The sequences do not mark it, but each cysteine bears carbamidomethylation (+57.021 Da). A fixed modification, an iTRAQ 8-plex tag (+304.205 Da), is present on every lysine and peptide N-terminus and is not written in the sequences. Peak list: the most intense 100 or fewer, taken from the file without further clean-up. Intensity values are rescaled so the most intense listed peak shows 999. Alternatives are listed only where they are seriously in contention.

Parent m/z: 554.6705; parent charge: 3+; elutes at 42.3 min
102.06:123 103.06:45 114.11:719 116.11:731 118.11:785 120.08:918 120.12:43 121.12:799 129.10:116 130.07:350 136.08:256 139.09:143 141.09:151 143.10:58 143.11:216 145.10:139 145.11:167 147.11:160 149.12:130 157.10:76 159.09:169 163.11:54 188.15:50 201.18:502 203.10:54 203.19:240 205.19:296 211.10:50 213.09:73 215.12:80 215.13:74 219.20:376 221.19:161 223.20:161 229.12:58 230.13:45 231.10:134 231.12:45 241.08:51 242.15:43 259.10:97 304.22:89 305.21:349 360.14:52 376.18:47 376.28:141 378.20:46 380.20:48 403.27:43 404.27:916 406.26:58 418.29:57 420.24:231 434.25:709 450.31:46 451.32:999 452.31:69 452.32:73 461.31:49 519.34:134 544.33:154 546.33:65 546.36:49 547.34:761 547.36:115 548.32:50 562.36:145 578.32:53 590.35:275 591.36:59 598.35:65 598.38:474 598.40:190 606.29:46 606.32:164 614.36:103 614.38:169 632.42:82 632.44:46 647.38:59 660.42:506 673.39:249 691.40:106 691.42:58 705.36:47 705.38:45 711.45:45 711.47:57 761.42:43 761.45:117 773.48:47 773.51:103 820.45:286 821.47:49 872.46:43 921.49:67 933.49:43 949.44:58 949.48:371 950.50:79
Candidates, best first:
1. ELLIQFYK [very high]
PTMs: only the fixed ones
Calculated monoisotopic mass: 1661.0014 Da
Precursor mass error: -7.0 ppm
Matched intensity: 37%
Bonds covered: 7 of 7
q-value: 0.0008
Stretches of unproven order: none
Marked peaks:
114.11  reporter
116.11  reporter
118.11  reporter
120.12  reporter
121.12  reporter
136.08  Y immonium
406.26  a1
434.25  b1
451.32  y1
519.34  a2
547.34  b2
614.38  y2
632.42  a3
660.42  b3
761.45  y3
773.51  b4

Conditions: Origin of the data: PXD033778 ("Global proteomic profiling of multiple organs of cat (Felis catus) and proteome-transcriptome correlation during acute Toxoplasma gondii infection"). Sample source (organism): Felis catus. Experimental condition: time: 7 days post-infection. Protein digestion was performed with trypsin. Instrument of acquisition: TripleTOF 5600.